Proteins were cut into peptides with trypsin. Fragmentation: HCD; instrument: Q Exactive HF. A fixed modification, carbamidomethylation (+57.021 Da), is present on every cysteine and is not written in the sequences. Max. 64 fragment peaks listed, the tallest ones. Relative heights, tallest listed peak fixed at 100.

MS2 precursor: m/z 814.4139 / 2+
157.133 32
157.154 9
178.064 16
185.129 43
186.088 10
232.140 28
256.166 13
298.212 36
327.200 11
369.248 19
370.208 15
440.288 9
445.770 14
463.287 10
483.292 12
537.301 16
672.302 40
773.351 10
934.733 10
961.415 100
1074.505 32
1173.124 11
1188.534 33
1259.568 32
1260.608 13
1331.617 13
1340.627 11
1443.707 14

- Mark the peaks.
  157.133 is a(2), 185.129 is b(2), 186.088 is internal AN, 232.140 is y(2), 256.166 is internal LAA, 298.212 is b(3), 369.248 is b(4), 370.208 is internal LAAN, 440.288 is b(5), 537.301 is b(6)-NH3, 672.302 is y(6), 773.351 is y(7), 961.415 is y(9), 1074.505 is y(10), 1188.534 is y(11), 1259.568 is y(12), 1443.707 is y(14)

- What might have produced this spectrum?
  {"AILAANIGMTPNNDGR": "99%"}

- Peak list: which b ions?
  b2, b3, b4 and b5.

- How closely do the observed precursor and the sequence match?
  Error -0.9 ppm vs. calculated m/z 814.4147.

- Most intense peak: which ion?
  m/z 961.415 represents y(9), namely the last 9 residues (GMTPNNDGR), charge 1+.